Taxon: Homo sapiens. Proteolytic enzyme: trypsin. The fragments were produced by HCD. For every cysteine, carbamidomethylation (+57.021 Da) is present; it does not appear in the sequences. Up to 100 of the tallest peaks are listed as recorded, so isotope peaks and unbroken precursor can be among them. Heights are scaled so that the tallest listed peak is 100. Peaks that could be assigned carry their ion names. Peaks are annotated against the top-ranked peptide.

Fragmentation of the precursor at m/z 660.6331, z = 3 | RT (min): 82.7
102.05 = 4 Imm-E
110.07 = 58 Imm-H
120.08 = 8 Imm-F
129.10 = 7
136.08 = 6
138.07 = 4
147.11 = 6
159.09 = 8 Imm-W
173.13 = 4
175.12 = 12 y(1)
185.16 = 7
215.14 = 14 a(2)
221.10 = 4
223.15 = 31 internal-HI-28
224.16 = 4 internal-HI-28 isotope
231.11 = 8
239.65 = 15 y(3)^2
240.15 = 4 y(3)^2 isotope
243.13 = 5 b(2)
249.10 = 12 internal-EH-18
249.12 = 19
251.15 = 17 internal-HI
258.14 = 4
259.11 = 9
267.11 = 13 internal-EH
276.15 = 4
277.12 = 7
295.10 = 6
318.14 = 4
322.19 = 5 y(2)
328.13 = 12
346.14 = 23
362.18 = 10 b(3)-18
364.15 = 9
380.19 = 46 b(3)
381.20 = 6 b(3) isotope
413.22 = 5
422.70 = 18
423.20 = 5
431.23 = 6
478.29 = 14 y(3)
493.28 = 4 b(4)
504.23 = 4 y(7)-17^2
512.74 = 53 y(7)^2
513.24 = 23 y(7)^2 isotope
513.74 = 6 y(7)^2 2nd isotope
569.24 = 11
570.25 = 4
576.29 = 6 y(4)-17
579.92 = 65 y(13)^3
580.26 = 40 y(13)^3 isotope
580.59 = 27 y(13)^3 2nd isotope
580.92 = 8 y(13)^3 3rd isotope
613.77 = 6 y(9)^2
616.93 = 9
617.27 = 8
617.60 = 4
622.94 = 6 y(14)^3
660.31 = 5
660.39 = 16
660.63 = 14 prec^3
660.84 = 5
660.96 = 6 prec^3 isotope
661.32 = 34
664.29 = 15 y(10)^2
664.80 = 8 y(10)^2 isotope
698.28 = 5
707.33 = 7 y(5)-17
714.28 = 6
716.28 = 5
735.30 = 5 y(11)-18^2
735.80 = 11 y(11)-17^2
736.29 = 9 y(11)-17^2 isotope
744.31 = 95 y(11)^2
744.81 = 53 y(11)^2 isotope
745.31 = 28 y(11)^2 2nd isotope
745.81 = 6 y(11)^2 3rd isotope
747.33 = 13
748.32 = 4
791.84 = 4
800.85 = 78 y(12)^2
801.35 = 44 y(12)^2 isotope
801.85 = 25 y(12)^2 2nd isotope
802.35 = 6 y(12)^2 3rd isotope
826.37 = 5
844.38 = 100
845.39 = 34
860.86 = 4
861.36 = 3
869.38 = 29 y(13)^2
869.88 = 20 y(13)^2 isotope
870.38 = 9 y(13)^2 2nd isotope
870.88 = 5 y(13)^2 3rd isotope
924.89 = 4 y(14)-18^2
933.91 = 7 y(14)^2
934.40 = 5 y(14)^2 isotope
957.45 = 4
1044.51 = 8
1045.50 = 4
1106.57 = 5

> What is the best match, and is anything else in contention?
1) IEHICTSDNWMDRFR (confidence 99%)